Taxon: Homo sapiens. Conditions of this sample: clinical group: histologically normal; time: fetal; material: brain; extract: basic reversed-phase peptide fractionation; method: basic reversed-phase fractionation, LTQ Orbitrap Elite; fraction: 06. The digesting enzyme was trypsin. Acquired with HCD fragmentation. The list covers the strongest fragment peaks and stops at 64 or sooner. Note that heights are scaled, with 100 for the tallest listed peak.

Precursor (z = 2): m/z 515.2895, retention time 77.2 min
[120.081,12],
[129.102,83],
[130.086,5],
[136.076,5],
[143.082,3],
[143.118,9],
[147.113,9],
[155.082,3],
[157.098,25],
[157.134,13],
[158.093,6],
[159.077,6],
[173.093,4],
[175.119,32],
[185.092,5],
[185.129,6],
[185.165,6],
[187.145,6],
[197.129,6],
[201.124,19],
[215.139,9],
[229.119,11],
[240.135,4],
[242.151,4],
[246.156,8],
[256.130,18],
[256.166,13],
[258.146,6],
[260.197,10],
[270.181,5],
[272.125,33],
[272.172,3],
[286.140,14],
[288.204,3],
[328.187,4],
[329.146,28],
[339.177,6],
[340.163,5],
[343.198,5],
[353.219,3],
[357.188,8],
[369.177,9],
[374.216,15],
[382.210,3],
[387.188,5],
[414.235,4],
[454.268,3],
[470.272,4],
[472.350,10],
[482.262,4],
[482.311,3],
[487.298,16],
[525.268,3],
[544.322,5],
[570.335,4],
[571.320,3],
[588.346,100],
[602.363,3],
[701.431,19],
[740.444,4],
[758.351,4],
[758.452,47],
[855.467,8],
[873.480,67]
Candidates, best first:
- (+43.01)-IDGITIQAR (high, 99%)
Molecular formula: C43H76N14O15; Calculated monoisotopic mass: 1028.5615 Da; Backbone bonds with an ion: 8 of 8; Order not fixed by the main ion series: none
Explained peaks:
175.12  y1+
246.16  y2+
374.22  y3+
487.30  y4+
588.35  y5+
701.43  y6+
758.45  y7+
873.48  y8+
157.10  b1+
272.13  b2+
329.15  b3+
158.09  y1-NH3+
357.19  y3-NH3+
470.27  y4-NH3+
570.34  y5-H2O+
571.32  y5-NH3+
740.44  y7-H2O+
525.27  b5-H2O+
129.10  a1+
187.15  int. IT-CO
197.13  int. IT-H2O
215.14  int. IT
242.15  int. IQ
286.14  int. DGI
343.20  int. TIQ
387.19  int. DGIT
414.24  int. TIQA